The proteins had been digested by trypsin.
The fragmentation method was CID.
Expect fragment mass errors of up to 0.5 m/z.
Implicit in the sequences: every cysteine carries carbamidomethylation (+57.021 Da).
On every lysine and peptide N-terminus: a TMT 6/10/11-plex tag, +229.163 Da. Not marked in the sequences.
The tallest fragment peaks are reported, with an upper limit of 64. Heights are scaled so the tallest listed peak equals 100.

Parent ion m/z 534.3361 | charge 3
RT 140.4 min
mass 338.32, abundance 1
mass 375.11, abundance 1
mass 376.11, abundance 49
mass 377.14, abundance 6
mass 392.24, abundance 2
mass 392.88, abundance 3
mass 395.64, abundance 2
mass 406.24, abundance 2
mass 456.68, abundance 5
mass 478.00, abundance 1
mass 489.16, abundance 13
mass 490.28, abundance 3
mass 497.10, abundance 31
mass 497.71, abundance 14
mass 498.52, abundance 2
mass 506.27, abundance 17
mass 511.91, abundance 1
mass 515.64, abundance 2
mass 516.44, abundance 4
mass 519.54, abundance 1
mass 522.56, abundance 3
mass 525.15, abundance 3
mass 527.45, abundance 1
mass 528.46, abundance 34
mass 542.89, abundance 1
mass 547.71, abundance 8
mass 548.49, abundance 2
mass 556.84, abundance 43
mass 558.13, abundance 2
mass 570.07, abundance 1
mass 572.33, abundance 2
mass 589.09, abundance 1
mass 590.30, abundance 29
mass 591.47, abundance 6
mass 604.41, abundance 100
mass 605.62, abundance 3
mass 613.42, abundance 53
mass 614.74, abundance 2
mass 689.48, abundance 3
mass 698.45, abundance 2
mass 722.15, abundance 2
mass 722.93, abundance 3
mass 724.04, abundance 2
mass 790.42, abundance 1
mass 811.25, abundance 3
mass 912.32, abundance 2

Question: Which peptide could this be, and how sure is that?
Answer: EPEIITVTLK [0.98]

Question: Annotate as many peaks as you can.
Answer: y1 376.11, y1 isotope 377.14, b6²⁺ 456.68, y2 489.16, y2 isotope 490.28, b7-H2O²⁺ 497.10, b7²⁺ 506.27, p-H2O³⁺ 528.46, b8-H2O²⁺ 547.71, b8²⁺ 556.84, y3 590.30, y3 isotope 591.47, b9-H2O²⁺ 604.41, b9²⁺ 613.42, y4 689.48, b4 698.45, b5 811.25

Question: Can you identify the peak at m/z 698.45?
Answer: The signal at m/z 698.45 corresponds to b4, namely the first 4 residues (EPEI), charge 1+.